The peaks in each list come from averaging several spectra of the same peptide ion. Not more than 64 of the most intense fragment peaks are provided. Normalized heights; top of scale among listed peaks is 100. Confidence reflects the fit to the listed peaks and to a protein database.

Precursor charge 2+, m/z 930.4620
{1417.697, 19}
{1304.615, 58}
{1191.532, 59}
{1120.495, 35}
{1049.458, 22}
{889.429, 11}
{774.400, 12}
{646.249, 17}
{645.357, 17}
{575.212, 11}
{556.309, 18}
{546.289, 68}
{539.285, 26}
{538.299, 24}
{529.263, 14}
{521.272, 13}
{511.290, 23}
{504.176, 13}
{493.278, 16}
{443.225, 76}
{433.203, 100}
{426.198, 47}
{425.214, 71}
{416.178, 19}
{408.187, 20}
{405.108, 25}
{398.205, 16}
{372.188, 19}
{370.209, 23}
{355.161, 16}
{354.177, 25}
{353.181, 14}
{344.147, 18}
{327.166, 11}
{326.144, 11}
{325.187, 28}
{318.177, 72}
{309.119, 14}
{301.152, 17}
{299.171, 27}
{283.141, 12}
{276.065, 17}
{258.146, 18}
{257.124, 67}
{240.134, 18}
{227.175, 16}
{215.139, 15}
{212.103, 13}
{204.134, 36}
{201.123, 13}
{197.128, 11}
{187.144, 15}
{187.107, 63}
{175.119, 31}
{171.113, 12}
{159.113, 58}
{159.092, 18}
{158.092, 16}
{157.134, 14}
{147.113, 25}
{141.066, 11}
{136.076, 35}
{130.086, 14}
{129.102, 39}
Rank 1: SVANAIIAAC[Carbamidomethyl]DEVLN[Deamidated]NGK
ID confidence: likely, 65%
Not ruled out: SVANAIIAAC[Carbamidomethyl]DEVLNN[Deamidated]GK, unlikely, 35%
Protein match: Aspartate ammonia-lyase (aspA, P0AC38); Location: 71-88
What each peak is (first sequence): y1+ +K 147.113, y2+ +G 204.134, y3+ +N 318.177, y4+ +N[Deamidated] 433.203, y5+ +L 546.289, y6+ +V 645.357, y7+ +E 774.400, y8+ +D 889.429, y9+ +C[Carbamidomethyl] 1049.458, y10+ +A 1120.495, y11+ +A 1191.532, y12+ +I 1304.615, y13+ +I 1417.697, b2+ +SV 187.107, b3+ +A 258.146, b4+ +N 372.188, b5+ +A 443.225, b6+ +I 556.309, y1-H2O+ 129.102, y1-NH3+ 130.086, y3-NH3+ 301.152, y4-NH3+ 416.178, y5-NH3+ 529.263, b3-H2O+ 240.134, b4-H2O+ 354.177, b4-NH3+ 355.161, b5-H2O+ 425.214, b5-NH3+ 426.198, b6-H2O+ 538.299, b6-NH3+ 539.285, a2+ 159.113, int. VA 171.113, int. II 227.175, int. ANA 257.124, int. C[Carbamidomethyl]D 276.065, int. NAI 299.171, int. DEV 344.147, int. ANAI 370.209, int. C[Carbamidomethyl]DE 405.108, int. C[Carbamidomethyl]DEV 504.176

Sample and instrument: Sample from Escherichia coli. The experiment used HCD for fragmentation.